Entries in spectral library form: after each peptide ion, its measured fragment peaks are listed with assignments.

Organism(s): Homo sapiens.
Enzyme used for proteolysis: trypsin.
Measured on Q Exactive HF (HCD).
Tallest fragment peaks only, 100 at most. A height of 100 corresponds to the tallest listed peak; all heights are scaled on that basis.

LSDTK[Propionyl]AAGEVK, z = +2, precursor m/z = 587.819
84.0817   95.6 <imm. K-NH3>
85.8932   8.6
86.0972   97.5 <imm. L/I>
92.0812   8.1
96.1846   10.6
102.0920   16.5
114.0558   8.5
129.1028   21.2 <y1-H2O>
130.0883   8.7 <y1-NH3>
130.0980   35.9
140.1075   100.0
147.1134   19.3 <y1>
155.1192   10.5
157.1346   11.1
164.6674   13.7
173.1287   28.9 <a2>
174.4859   9.2
175.1201   25.3
187.1440   10.4
201.1239   18.9 <b2>
216.8518   24.7
246.1827   13.5 <y2>
272.1656   9.2
303.2265   25.7
303.2690   17.7
432.2453   23.7 <y4>
440.9490   8.8
503.2863   17.1 <y5>
522.2714   13.3 <y10-H2O++>
539.1417   8.6
544.3256   15.9
567.9578   11.5
574.3239   39.2 <y6>
583.2829   8.9
758.4466   24.5 <y7>
759.4202   11.6
859.4963   11.4 <y8>
860.4864   17.4
974.5249   31.8 <y9>
999.5526   22.7
1061.5537   26.0 <y10>
ID confidence: strong, 90%